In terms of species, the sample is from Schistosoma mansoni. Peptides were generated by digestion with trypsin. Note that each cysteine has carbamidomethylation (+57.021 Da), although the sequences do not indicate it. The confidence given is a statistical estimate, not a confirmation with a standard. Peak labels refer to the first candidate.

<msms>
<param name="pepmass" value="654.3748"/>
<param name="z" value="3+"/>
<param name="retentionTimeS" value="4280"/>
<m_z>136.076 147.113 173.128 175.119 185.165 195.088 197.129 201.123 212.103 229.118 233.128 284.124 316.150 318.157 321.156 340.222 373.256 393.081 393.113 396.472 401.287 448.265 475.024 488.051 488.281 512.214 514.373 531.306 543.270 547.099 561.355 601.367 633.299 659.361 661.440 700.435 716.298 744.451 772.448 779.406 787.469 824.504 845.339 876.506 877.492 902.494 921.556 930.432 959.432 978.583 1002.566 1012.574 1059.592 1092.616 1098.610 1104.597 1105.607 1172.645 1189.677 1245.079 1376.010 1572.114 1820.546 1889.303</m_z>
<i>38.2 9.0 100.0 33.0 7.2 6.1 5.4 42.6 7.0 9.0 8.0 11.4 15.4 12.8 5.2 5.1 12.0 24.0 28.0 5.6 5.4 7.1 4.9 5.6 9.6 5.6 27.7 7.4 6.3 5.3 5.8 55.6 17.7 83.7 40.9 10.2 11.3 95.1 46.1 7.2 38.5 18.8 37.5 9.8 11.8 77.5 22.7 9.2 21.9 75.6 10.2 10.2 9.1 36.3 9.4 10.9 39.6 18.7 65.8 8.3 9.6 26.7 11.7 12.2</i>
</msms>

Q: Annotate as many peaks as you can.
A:
y1: 175.119
y3: 401.287
y4: 514.373
y5: 661.440
y6: 824.504
y7: 921.556
y8: 978.583
y9: 1092.616
y10: 1189.677
b5: 531.306
b6: 659.361
b7: 772.448
y10-NH3: 1172.645
a7: 744.451
imm. Y: 136.076

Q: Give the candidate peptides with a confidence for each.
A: AFRGVQIPNGPYFLLLR
ID confidence: 99%
Probably mixed in: GHYTEGAELVDSVLDVVR, charge 3, m/z 653.67; its peaks: b2 195.088, y3 373.256, y4 488.281, y5 601.367, y6 700.435, b7 716.298, y7 787.469, b8 845.339, y8 902.494